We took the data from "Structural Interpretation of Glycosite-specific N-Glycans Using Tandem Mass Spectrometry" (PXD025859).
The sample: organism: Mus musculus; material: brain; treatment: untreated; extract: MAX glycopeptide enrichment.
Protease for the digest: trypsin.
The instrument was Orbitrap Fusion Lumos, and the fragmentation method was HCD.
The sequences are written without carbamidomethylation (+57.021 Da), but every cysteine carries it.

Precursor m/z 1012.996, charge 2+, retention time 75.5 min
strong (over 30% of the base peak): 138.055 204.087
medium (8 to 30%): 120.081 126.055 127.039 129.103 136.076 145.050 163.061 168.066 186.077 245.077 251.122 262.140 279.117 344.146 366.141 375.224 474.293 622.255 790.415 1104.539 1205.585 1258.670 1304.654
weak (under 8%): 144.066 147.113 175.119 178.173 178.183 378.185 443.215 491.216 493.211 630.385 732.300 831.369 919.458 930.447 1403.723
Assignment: MFVDEVVTGQECGVVLDK (99%)
PTMs: only the fixed ones; Theoretical neutral mass: 2023.9595 Da; Bonds covered: 14 of 17; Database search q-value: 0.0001; From protein: Alanine--tRNA ligase, cytoplasmic (Aars1, Q8BGQ7); Precursor neutral mass: 2023.977 Da; Order not fixed by the main ion series: M1-F2, G9-Q10, G13-V14
Fragment annotation: 147.113 = y1; 262.140 = y2; 375.224 = y3; 474.293 = y4; 630.385 = y6; 790.415 = y7; 919.458 = y8; 1104.539 = y10; 1205.585 = y11; 1304.654 = y12; 1403.723 = y13; 279.117 = b2; 378.185 = b3; 493.211 = b4; 622.255 = b5; 129.103 = y1-H2O; 251.122 = a2; 344.146 = int VDE; 443.215 = int VDEV; 491.216 = int FVDE; 120.081 = imm. F